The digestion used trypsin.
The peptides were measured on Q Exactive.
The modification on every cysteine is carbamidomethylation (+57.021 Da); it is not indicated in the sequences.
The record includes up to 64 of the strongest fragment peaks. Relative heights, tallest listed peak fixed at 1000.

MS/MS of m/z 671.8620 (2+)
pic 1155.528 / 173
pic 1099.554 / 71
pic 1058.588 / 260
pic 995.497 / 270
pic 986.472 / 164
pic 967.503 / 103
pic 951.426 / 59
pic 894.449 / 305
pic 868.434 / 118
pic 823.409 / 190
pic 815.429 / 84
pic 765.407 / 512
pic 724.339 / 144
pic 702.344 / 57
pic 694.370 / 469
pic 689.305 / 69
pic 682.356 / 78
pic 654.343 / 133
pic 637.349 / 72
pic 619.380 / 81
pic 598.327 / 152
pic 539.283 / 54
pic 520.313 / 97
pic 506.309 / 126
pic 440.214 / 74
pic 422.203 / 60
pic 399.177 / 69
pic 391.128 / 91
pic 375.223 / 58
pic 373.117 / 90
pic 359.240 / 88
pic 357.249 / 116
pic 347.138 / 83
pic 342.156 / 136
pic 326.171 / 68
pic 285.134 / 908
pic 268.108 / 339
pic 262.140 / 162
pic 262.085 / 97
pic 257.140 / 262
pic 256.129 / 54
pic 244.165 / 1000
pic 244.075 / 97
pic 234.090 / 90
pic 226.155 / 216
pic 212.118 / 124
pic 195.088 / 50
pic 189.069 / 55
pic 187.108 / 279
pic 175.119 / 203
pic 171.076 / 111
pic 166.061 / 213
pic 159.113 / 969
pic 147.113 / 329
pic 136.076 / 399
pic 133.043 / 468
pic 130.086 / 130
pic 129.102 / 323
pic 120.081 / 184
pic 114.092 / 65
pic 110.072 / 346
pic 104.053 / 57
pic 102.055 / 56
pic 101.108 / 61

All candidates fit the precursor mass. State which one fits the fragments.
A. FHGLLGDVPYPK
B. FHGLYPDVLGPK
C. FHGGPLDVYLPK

Chosen: C (FHGGPLDVYLPK).

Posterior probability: 0.99
Fragment assignments:
m/z 147.113: y1+
m/z 244.165: y2+
m/z 357.249: y3+
m/z 520.313: y4+
m/z 619.380: y5+
m/z 1058.588: y10+
m/z 598.327: y11++
m/z 285.134: b2+
m/z 342.156: b3+
m/z 399.177: b4+
m/z 724.339: b7+
m/z 823.409: b8+
m/z 986.472: b9+
m/z 1099.554: b10+
m/z 129.102: y1-H2O+
m/z 130.086: y1-NH3+
m/z 226.155: y2-H2O+
m/z 257.140: a2+
m/z 195.088: internal-HG
m/z 326.171: internal-PLD
m/z 101.108: imm K
m/z 110.072: imm H
m/z 120.081: imm F
m/z 136.076: imm Y